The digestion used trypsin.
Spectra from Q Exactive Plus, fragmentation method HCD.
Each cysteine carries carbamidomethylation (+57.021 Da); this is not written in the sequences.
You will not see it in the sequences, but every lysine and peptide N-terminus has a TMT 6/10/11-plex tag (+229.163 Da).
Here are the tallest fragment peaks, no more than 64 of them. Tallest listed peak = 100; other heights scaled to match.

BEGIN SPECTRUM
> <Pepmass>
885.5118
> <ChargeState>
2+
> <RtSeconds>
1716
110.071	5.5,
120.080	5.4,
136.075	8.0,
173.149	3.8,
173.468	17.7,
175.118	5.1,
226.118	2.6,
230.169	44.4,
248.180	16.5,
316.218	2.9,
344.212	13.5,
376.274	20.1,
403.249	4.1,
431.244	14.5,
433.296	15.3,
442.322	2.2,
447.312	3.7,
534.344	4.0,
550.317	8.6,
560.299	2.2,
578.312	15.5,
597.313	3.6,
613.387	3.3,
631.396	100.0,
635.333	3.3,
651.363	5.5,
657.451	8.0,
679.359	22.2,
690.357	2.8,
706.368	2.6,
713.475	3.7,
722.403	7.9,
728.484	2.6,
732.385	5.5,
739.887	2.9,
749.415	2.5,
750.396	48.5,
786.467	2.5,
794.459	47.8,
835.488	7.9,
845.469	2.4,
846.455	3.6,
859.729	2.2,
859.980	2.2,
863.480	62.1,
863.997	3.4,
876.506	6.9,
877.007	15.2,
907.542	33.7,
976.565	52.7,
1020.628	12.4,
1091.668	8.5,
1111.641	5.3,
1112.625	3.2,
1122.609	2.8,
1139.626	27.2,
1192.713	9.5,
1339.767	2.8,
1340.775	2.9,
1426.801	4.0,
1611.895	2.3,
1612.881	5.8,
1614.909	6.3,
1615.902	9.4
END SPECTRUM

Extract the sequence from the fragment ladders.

The precursor appears at m/z 885.5118 with charge 2+; its neutral mass is 1769.009 Da.

Series: y; read from: C-terminus; start: water plus a proton (19.018):
y1 376.274: +357.256 = K(+229.16)
y2 433.296: +57.022 = G
y3 534.344: +101.048 = T
y4 631.396: +97.052 = P
y5 794.459: +163.063 = Y
y6 907.542: +113.083 = L/I
y7 1020.628: +113.086 = L/I
y8 1091.668: +71.040 = A
y9 1192.713: +101.045 = T
y10 1339.767: +147.054 = F
y11 1426.801: +87.034 = S
Delta mass, final y ion to intact peptide (MH+): 343.22 = N with the terminal +229.16

b ions read from the N-terminal end; the starting point is a proton (1.007):
b1 344.212: +343.205 = N with the terminal +229.16
b2 431.244: +87.032 = S
b3 578.312: +147.068 = F
b4 679.359: +101.047 = T
b5 750.396: +71.037 = A
b6 863.480: +113.084 = L/I
b7 976.565: +113.085 = L/I
b8 1139.626: +163.061 = Y

Matched peptide: NSFTAILYPTGK. Calculated mass: 1769.013 Da. These steps cannot tell L from I.

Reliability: 99%
Matched peaks:
120.080,imm F
136.075,imm Y
230.169,whole tag
316.218,a1+
344.212,b1+
376.274,y1+
403.249,a2+
431.244,b2+
433.296,y2+
534.344,y3+
550.317,a3+
560.299,b3-H2O+
578.312,b3+
613.387,y4-H2O+
631.396,y4+
651.363,a4+
679.359,b4+
722.403,a5+
732.385,b5-H2O+
750.396,b5+
794.459,y5+
835.488,a6+
845.469,b6-H2O+
846.455,b6-NH3+
863.480,b6+
876.506,p-H2O++
907.542,y6+
976.565,b7+
1020.628,y7+
1091.668,y8+
1122.609,b8-NH3+
1139.626,b8+
1192.713,y9+
1339.767,y10+
1340.775,y10+ isotope
1426.801,y11+